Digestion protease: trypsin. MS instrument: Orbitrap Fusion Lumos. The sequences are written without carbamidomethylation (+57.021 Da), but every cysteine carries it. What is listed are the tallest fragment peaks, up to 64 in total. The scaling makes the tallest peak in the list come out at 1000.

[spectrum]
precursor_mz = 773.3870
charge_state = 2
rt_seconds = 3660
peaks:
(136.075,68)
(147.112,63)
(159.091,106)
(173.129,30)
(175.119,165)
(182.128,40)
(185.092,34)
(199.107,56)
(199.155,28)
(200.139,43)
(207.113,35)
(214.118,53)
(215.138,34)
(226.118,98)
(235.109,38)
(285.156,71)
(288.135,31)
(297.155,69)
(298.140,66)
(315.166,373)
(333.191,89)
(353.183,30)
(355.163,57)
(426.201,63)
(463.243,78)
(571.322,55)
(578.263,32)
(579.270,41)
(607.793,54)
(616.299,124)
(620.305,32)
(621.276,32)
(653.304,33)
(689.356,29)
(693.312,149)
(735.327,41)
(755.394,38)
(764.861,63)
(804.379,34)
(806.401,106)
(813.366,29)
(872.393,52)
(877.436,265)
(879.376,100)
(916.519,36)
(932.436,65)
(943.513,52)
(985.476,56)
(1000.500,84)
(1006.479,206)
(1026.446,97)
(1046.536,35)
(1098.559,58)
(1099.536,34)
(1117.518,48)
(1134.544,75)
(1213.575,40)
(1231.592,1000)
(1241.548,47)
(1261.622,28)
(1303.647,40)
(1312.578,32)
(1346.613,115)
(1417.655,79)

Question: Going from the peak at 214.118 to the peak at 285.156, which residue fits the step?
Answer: Between the peaks lies a gap of 71.038, matching alanine (A), for which the residue mass is 71.037.

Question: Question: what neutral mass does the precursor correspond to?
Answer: Computed: 1544.759 Da. Method: (m/z − 1.00728) × 2.

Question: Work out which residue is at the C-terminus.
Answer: K = lysine.

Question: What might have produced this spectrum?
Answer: VNAYLIHDTADWK (firm, 99%)

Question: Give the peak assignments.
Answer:
- 136.08: Imm-Y
- 147.11: y1
- 159.09: Imm-W
- 214.12: b2
- 285.16: b3
- 333.19: y2
- 620.31: y5
- 735.33: y6
- 764.86: prec-NH3++
- 872.39: y7
- 985.48: y8
- 1098.56: b10
- 1213.58: b11
- 1261.62: y10
Further peaks fit a co-eluting peptide: FSASQFWDDCRK (2+), giving b2 235.11, y3 463.24, y6 879.38, y7 1026.45, y10 1312.58